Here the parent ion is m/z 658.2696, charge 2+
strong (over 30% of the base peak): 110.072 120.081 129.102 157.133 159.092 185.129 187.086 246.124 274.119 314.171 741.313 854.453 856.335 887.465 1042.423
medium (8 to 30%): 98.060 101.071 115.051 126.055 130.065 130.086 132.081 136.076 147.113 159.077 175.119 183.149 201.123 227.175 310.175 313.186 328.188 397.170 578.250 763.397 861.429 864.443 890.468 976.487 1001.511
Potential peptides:
  SWWDYGC[Carbamidomethyl]WR (very high)
Modified residues: carbamidomethylation on C7
Calculated mass: 1314.5240 Da
Mass error: +0.5 ppm
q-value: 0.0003
Protein: SEA domain-containing protein (NEMVEDRAFT_v1g246998, A7SRT5)
Location: 275-283
Taxon: Nematostella vectensis
Annotated peaks:
mz,ion
175.119,y1 +R
578.250,y4 +GC[Carbamidomethyl]W
741.313,y5 +Y
856.335,y6 +D
1042.423,y7 +W
274.119,b2 +SW
246.124,a2
136.076,immonium Y
159.092,immonium W

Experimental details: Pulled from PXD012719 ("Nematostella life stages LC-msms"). The sample originates from Nematostella vectensis. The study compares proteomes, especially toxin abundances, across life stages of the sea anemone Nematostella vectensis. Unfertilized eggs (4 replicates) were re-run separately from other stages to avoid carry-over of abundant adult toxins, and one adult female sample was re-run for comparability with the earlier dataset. The protease used was trypsin. The instrument used was Q Exactive. Multiply charged fragments may be listed at their singly charged m/z, since the data were charge-deconvoluted.